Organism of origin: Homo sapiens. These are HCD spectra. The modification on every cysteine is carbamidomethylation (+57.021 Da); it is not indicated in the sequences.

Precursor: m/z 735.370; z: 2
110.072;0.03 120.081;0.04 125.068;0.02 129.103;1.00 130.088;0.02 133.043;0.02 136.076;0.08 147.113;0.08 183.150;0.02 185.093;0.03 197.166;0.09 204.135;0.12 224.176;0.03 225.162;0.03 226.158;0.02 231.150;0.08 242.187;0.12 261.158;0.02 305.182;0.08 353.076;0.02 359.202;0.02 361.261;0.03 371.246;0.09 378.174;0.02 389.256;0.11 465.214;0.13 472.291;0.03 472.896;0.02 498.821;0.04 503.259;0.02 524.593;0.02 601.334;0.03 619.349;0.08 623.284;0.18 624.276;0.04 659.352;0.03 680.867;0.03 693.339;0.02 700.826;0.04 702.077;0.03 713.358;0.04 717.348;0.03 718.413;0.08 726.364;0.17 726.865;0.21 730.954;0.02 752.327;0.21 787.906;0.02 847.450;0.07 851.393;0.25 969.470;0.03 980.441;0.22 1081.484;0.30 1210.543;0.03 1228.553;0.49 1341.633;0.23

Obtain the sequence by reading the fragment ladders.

The uncharged mass of the precursor at m/z 735.370 (2+) is 1468.725 Da.

y ions read from the C-terminal end; the starting point is water plus a proton (19.018):
y1 147.113: +128.095 = K
y2 204.135: +57.022 = G
y3 305.182: +101.047 = T
y4 465.214: +160.032 = C(+57.02)
y6 623.284: +158.070 = a gap (could be A + S, or G + T, in either order)
y7 752.327: +129.043 = E
y8 851.393: +99.066 = V
y9 980.441: +129.048 = E
y10 1081.484: +101.043 = T
y11 1228.553: +147.069 = F
y12 1341.633: +113.080 = L/I
Step from the last y ion to MH+: 128.10 = K

Reading the b ions from the N-terminus, with a proton (1.007) as the start:
b2 242.187: +241.180 = a gap (could be K + L/I, in either order)
b3 389.256: +147.069 = F
b5 619.349: +230.093 = a gap (could be E + T, or M + V, in either order)
b6 718.413: +99.064 = V
b7 847.450: +129.037 = E

The steps fix KLFTEVE<158.070>CTGK, where a mass stands for residues that they leave open. L stands for leucine or isoleucine, which have the same mass.

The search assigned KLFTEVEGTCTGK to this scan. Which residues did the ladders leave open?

158.070: GT, 158.069 by calculation
The peptide's calculated mass is 1468.723 Da.

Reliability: 99%
What each peak is:
120.081,F immonium
129.103,y1-H2O
130.088,y1-NH3
133.043,C(cam) immonium
147.113,y1
204.135,y2
224.176,b2-H2O
225.162,b2-NH3
242.187,b2
261.158,internal-LF
305.182,y3
361.261,a3
371.246,b3-H2O
389.256,b3
465.214,y4
472.291,b4-H2O
601.334,b5-H2O
619.349,b5
623.284,y6
718.413,b6
726.364,prec-H2O++
726.865,prec-NH3++
752.327,y7
847.450,b7
851.393,y8
980.441,y9
1081.484,y10
1210.543,y11-H2O
1228.553,y11
1341.633,y12